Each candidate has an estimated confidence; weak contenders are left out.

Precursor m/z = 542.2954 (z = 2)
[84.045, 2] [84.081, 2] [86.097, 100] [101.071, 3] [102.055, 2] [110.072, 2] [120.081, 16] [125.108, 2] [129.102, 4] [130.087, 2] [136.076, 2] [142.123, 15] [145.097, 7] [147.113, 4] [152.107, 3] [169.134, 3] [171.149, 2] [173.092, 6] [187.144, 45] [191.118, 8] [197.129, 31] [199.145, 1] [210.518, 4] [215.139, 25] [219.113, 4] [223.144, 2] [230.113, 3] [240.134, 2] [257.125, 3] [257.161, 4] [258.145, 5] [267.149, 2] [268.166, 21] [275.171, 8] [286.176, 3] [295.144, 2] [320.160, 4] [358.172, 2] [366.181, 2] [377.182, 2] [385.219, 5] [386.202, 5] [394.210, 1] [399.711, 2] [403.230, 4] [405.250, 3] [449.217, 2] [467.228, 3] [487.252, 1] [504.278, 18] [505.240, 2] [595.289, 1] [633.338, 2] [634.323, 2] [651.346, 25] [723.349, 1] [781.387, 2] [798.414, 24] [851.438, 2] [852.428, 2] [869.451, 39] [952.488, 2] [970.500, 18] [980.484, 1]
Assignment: ITAFFTQQK [99%]
Mods: none
Precursor mass error: +0.2 ppm
Intensity explained: 90%
Protein: Type VI secretion system tube protein Hcp (H16_B2432, Q0JYG0)
Residues: 132-140
Taxon: Cupriavidus necator
Stretches of unproven order: none
Identified fragments: imm(L/I) 86.097, a2 187.144, y7 869.451, b2-H2O 197.129, y5 651.346, b2 215.139, y6 798.414, b3-H2O 268.166, y4 504.278, y8 970.500, imm(F) 120.081, internal AF-CO 191.118, y2 275.171, internal TA-CO 145.097, internal TA 173.092, y2-NH3 258.145, y3-NH3 386.202, y3-H2O 385.219, internal AF 219.113, y2-H2O 257.161, y1-H2O 129.102, internal TAF 320.160, y3 403.230, y1 147.113, imm(Q) 101.071, internal TAFF 467.228, internal TQ 230.113, internal QQ 257.125, b3 286.176, internal FF 295.144, internal TQQ 358.172, imm(K-NH3) 84.081, y7-NH3 852.428, internal AFF 366.181, y6-NH3 781.387, internal FF-CO 267.149, imm(Q-NH3) 84.045, y1-NH3 130.087, y7-H2O 851.438, y8-H2O 952.488, internal FTQQ 505.240, internal FTQ 377.182, y5-H2O 633.338, y5-NH3 634.323, y6 2+ 399.711, y4-NH3 487.252

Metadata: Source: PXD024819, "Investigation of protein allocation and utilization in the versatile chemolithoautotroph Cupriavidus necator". The biological source of the sample is Cupriavidus necator H16. Experimental condition: strain: H16 (DSM 428); genome: GCA_000009285.2; material: whole cells; setting: chemostat steady state; medium: minimal medium, ammonium limitation (fructose carbon source); dilution rate: 0.20 per hour. The peptides come from proteins digested with trypsin. Acquired on Q Exactive HF with HCD.